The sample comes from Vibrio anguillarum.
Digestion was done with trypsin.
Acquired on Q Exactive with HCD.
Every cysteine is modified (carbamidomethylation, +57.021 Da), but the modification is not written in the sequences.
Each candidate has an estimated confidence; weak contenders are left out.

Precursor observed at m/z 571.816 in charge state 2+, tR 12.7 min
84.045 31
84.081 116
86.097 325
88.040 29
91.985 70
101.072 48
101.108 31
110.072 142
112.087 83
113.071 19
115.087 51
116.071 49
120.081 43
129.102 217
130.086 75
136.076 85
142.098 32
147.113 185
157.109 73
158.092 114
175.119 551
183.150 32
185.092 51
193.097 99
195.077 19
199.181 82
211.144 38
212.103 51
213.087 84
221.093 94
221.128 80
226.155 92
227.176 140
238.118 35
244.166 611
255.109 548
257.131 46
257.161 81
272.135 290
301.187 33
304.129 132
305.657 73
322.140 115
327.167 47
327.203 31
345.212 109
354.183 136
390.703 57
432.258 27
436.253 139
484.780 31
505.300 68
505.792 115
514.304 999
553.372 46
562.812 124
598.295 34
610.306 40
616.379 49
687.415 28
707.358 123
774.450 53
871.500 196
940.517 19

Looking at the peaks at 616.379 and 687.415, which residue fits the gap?
The match is alanine (A): gap 71.036, residue mass 71.037.

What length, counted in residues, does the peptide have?
Its length is 11 residues.

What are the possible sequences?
{"DRPSAAISAVR": "99%"}

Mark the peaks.
86.097 = L/I immonium, 88.040 = a1, 112.087 = R-NH3 immonium, 157.109 = y1-H2O, 158.092 = y1-NH3, 175.119 = y1, 185.092 = int. PS, 255.109 = b2-NH3, 257.161 = y2-NH3, 272.135 = b2, 327.167 = int. PSAA, 390.703 = b8-H2O^2+, 432.258 = y4, 436.253 = y9^2+, 505.300 = y10-H2O^2+, 505.792 = y10-NH3^2+, 514.304 = y10^2+, 562.812 = parent-H2O^2+, 598.295 = b6, 616.379 = y6, 687.415 = y7, 774.450 = y8, 871.500 = y9

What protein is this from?
Aminopeptidase P family protein (EAY46_08335, A0ABR9Z3R6), residues 168 to 178 (not unique: other genes encoding it, 2).

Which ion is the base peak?
m/z 514.304 represents y10^2+, namely the last 10 residues (RPSAAISAVR), charge 2+.

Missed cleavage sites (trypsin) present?
The peptide contains none.

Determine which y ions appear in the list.
y1, y4, y6, y7, y8, y9 and y10.